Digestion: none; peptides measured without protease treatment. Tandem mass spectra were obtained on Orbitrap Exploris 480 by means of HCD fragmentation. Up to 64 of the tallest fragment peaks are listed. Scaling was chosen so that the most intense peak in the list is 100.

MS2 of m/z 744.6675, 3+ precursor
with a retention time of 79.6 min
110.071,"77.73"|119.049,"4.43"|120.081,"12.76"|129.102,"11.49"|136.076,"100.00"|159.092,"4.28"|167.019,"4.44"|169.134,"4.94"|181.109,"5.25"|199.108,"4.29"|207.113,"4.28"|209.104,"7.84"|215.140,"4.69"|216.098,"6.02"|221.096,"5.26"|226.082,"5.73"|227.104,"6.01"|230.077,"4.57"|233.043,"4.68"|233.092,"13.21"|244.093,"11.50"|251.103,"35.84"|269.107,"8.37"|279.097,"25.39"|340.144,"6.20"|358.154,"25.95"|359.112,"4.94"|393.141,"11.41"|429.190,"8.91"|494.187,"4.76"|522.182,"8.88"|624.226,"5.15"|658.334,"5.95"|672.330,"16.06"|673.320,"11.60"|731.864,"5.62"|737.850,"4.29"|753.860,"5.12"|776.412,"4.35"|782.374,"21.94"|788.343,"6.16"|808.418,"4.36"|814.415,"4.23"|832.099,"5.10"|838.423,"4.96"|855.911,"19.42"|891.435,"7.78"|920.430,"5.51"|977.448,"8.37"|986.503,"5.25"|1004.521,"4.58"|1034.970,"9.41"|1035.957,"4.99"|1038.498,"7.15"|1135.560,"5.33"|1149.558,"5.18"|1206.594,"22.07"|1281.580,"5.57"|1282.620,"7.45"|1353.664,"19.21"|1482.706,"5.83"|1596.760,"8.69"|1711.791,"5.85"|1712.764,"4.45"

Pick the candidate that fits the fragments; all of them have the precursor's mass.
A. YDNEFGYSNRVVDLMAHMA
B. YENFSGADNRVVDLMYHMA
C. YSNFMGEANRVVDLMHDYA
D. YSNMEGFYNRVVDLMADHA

Candidate A.

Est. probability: 99%
Fragment matches:
221.096 y2 +MA
358.154 y3 +H
429.190 y4 +A
673.320 y6 +LM
788.343 y7 +D
672.330 y12++
753.860 y13++ +Y
782.374 y14++ +G
855.911 y15++ +F
920.430 y16++ +E
977.448 y17++ +N
1034.970 y18++ +D
279.097 b2 +YD
393.141 b3 +N
522.182 b4 +E
340.144 y3-H2O
251.103 a2
494.187 a4
181.109 int(AH-CO)
209.104 int(AH)
216.098 int(NE-CO)
226.082 int(NE-H2O)
230.077 int(DN)
244.093 int(NE)
269.107 int(HM)
110.071 Imm-H
120.081 Imm-F
136.076 Imm-Y